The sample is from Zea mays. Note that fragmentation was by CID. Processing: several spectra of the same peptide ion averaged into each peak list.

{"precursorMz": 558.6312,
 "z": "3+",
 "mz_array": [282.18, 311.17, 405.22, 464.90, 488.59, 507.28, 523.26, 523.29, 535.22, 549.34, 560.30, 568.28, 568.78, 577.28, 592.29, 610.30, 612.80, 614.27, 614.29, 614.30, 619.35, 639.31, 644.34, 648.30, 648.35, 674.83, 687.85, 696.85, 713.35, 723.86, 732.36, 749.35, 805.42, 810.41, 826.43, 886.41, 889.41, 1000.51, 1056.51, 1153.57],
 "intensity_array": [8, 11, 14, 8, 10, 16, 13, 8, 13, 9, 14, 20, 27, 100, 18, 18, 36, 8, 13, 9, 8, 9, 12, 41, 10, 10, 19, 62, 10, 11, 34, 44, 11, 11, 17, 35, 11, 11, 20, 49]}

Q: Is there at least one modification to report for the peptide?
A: Yes, it has carbamidomethylation on C14.

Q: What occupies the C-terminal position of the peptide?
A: That is arginine (R).

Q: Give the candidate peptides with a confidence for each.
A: PLAPAAPGLHTLAC[+57.0215]ER 99%

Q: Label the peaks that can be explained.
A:
- b3, 282.18
- int APAA, 311.17
- int PGLH, 405.22
- y13+++, 464.90
- int PAAPGL, 507.28
- y4, 535.22
- y10-H2O++, 568.28
- y10-NH3++, 568.78
- y10++, 577.28
- y11++, 612.80
- int PGLHTL, 619.35
- y12-H2O++, 639.31
- y5, 648.30
- y13-H2O++, 687.85
- y13++, 696.85
- y14-NH3++, 723.86
- y14++, 732.36
- y6, 749.35
- y7, 886.41
- y9, 1056.51
- y10, 1153.57